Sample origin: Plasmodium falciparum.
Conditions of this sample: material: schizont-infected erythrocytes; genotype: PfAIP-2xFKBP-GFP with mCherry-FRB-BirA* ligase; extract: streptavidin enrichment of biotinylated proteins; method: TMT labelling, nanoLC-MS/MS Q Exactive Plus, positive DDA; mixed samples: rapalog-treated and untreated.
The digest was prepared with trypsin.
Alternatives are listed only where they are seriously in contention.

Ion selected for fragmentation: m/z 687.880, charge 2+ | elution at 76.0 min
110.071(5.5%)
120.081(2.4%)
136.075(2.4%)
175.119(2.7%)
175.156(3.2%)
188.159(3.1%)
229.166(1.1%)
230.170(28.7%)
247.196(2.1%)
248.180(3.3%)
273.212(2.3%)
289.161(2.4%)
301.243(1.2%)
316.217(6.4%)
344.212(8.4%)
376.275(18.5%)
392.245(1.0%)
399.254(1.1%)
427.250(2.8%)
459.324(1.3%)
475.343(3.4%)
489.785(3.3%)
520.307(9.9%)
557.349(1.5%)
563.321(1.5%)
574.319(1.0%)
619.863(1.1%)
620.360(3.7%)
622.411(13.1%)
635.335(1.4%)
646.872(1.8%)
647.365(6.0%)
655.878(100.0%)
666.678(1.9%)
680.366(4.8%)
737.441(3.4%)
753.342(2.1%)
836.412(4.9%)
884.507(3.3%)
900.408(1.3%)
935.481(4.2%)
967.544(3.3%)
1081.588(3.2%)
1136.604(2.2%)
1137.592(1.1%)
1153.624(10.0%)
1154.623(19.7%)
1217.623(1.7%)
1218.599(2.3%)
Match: (tmt)-NM(ox)FDFVK(tmt) - 99%
Chemical formula: C58[13C]8H101N11[15N]2O16S
Calculated mass: 1373.7419 Da
Intensity explained: 65%
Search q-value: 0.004
Source protein: Uncharacterized protein (PF3D7_0922800, C0H552)
Protein positions: 3693-3699
Species: Plasmodium falciparum
Interpreted peaks:
mz,ion
120.081,imm(F)
230.170,intact tag
316.217,a1
344.212,b1
376.275,y1
427.250,b2-CH4SO
475.343,y2
574.319,b3-CH4SO
622.411,y3
655.878,parent-CH4SO++
737.441,y4
753.342,b4
836.412,b5-CH4SO
884.507,y5
900.408,b5
935.481,b6-CH4SO
967.544,y6-CH4SO